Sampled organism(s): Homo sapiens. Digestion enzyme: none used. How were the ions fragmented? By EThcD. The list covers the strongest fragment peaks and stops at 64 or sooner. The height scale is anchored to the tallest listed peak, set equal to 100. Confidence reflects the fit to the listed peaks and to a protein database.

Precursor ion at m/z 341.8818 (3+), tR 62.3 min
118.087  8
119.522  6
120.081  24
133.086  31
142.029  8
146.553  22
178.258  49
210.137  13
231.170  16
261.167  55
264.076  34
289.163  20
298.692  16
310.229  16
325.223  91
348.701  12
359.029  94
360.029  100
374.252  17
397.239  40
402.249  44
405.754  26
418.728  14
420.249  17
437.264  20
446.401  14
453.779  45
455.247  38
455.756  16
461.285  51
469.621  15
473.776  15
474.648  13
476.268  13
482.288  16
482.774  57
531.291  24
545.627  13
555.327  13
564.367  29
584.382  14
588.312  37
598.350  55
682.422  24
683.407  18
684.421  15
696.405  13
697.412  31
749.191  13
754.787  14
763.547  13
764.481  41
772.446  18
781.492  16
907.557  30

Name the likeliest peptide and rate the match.
SRLSHVLLV
Reliability: 99%

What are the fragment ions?
| m/z | ion |
|---|---|
| 118.087 | y1 |
| 231.170 | y2 |
| 564.367 | z5 |
| 764.481 | z7 |
| 397.239 | b7^2+ |
| 453.779 | b8^2+ |
| 261.167 | c2 |
| 374.252 | c3 |
| 461.285 | c4 |
| 697.412 | c6 |
| 405.754 | c7^2+ |
| 696.405 | c6-H |

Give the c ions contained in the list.
c2, c3, c4, c6 and c7.